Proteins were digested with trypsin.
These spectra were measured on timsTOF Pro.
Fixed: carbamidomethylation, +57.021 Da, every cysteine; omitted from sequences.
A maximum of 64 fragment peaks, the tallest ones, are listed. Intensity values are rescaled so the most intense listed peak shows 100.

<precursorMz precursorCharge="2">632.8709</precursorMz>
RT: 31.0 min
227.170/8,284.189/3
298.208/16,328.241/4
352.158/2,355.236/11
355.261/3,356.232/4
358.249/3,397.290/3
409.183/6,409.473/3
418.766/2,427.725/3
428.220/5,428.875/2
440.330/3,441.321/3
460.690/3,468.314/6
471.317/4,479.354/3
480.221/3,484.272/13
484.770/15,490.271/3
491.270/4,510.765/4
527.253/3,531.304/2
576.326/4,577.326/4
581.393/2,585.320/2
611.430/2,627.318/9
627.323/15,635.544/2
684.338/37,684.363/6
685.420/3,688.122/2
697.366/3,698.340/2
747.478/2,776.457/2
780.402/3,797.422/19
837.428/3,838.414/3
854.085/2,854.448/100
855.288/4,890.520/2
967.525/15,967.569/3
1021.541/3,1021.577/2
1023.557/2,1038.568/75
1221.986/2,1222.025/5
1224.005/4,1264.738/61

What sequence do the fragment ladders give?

Given a precursor m/z of 632.8709 and a charge of 2+, the neutral mass equals 1263.727 Da.

From the C-terminus, the y series, with water plus one proton (19.018) as its origin:
y 490.271: +471.253 = an unassigned stretch
y 627.323: +137.052 = H
y 684.338: +57.015 = G
y 797.422: +113.084 = L/I
y 854.448: +57.026 = G
y 967.525: +113.077 = L/I
y 1038.568: +71.043 = A
What remains between the final y ion and the whole peptide (MH+)? 226.17 = a mass that would fit L/I + L/I

Series: b; read from: N-terminus; start: a proton (1.007):
b2 227.170: +226.163 = a mass that would fit L/I + L/I
b3 298.208: +71.038 = A
b5 468.314: +170.106 = perhaps A + V, or G + L/I (order unknown)
b6 581.393: +113.079 = L/I
b 890.520: +309.127 = an unassigned stretch
Remaining mass between the last b ion and MH+ - H2O: 356.20 = an unassigned stretch

Given the precursor mass, the b ion at 890.520 and the y ion at 490.271 break bonds that are 115.05 apart: D

Sequence with mass gaps: <226.163>ALGLGHD<356.20>. Each L may be isoleucine.

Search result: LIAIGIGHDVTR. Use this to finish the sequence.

226.163 = LI (calculated 226.168)
356.20 = VTR (calculated 356.217)
Whole peptide: calculated 1263.730 Da, measured 1263.727.

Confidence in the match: 99%
Peak identities: 227.170 b2, 298.208 b3, 352.158 internal HDV, 409.183 internal GHDV, 427.725 y8^2, 468.314 b5, 484.272 y9^2, 484.770 y9^2 iso1, 490.271 y4, 576.326 y11^2, 581.393 b6, 627.323 y5, 684.338 y6, 780.402 y7-NH3, 797.422 y7, 837.428 y8-NH3, 854.448 y8, 890.520 b9, 967.525 y9, 1021.541 y10-NH3, 1038.568 y10, 1264.738 prec